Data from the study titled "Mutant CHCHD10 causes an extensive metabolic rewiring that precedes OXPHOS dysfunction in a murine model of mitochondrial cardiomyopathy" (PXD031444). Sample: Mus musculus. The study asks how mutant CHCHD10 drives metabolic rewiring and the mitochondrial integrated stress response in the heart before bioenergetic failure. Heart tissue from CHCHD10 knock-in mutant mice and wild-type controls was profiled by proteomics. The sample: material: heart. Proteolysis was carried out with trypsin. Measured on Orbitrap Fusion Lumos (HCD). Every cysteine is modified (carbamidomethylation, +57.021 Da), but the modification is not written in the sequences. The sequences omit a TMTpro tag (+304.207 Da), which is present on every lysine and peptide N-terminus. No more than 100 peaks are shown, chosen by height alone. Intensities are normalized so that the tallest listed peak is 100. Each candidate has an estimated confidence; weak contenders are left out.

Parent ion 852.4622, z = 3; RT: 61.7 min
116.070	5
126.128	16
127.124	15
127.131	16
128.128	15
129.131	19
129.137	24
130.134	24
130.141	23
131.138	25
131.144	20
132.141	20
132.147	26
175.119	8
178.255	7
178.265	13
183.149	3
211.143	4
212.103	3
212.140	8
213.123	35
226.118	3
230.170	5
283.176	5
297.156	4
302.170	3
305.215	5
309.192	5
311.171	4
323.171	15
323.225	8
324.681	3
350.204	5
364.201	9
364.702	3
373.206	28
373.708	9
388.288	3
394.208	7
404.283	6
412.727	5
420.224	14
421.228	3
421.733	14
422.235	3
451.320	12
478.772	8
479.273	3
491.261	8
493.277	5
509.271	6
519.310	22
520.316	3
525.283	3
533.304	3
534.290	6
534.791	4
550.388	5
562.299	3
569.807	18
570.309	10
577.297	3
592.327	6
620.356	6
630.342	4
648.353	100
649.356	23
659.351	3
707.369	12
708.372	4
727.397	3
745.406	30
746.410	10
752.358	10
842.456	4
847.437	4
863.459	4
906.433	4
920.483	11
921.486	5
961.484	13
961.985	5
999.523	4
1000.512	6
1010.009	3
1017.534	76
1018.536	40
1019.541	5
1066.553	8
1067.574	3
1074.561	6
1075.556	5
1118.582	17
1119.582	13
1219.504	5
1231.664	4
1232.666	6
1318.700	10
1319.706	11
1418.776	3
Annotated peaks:
126.13  reporter
127.12  reporter
127.13  reporter
128.13  reporter
129.13  reporter
129.14  reporter
130.13  reporter
130.14  reporter
131.14  reporter
131.14  reporter
132.14  reporter
132.15  reporter
175.12  y1
212.10  PGG internal
226.12  PQ internal
297.16  PQA internal
302.17  SLT internal
305.22  intact tag
311.17  PGGV internal
323.17  PPQ internal
394.21  PPQA internal
404.28  b1
420.22  PPPQ internal
421.23  PPPQ internal isotope
491.26  PPPQA internal
493.28  PPQAV internal
509.27  y11 2+
519.31  b2
520.32  b2 isotope
533.30  y5
620.36  a3
630.34  b3-H2O
648.35  b3
649.36  b3 isotope
707.37  y7
708.37  y7 isotope
727.40  b4-H2O
745.41  b4
746.41  b4 isotope
842.46  b5
863.46  y9
920.48  y10
921.49  y10 isotope
999.52  y11-H2O
1000.51  y11-NH3
1017.53  y11
1018.54  y11 isotope
1019.54  y11 2nd isotope
1067.57  b7
1118.58  y12
1119.58  y12 isotope
1231.66  y13
1232.67  y13 isotope
1318.70  y14
1319.71  y14 isotope
Best hit: VDEPPPQAVSLTPGGVSSSALSR [0.99]
Calculated monoisotopic mass: 2554.3563 Da; Precursor error: +3.3 ppm; Share of listed intensity explained: 70%; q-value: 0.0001; Taxon: Mus musculus; Neutral mass: 2554.365 Da; Order not shown by the fragments: P6-Q7, A8-V9, G15-V16, S19-S22